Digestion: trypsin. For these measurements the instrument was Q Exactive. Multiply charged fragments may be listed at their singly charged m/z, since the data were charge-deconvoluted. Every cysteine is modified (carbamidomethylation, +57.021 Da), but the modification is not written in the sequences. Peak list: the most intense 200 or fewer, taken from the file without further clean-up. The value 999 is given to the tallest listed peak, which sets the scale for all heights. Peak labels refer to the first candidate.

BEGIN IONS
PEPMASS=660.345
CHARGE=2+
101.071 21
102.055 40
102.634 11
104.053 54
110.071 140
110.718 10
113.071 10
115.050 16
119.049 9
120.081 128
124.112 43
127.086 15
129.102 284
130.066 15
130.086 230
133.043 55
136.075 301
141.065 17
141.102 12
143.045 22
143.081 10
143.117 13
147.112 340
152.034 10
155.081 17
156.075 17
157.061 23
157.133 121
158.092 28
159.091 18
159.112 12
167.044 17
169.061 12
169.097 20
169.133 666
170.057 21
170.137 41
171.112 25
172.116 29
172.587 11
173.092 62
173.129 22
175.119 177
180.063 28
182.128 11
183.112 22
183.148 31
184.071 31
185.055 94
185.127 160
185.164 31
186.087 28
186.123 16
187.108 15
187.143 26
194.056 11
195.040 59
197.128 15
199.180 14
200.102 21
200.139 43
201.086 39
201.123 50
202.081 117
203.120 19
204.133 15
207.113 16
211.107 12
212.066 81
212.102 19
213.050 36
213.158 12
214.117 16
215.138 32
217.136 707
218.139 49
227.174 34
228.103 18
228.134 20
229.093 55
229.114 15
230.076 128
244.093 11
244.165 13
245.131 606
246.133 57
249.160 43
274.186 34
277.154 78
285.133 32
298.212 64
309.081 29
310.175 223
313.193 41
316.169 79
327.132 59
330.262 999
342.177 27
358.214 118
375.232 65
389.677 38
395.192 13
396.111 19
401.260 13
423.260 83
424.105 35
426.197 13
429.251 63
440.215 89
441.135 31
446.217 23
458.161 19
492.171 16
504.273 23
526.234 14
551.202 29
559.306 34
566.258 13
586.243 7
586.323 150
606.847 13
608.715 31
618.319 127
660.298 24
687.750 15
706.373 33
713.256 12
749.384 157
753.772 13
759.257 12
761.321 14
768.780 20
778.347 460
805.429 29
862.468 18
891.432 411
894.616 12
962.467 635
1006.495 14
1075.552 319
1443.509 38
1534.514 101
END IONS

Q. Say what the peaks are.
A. E immonium at 102.06 | M immonium at 104.05 | C(cam) immonium at 133.04 | y1-NH3+ at 158.09 | y1+ at 175.12 | a2+ at 217.14 | a2+ iso1 at 218.14 | b2+ at 245.13 | b2+ iso1 at 246.13 | y2+ at 274.19 | int. IAL at 298.21 | int. MIA at 316.17 | b3+ at 358.21 | y3+ at 375.23 | y6++ at 389.68 | b4+ at 429.25 | y7++ at 446.22 | y4+ at 504.27 | y5+ at 618.32 | y6-NH3+ at 761.32 | y6+ at 778.35 | y7+ at 891.43 | y8+ at 962.47 | y9+ at 1075.55

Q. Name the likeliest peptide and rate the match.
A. LMIALCNETVR, very high

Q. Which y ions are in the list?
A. y1, y2, y3, y4, y5, y6, y7, y8 and y9.

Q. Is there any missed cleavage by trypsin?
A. No site was missed.

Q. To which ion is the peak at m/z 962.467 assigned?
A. The ion y8+ gives the peak at m/z 962.467; it corresponds to the last 8 residues (ALCNETVR), charge 1+.

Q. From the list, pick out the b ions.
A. b2, b3 and b4.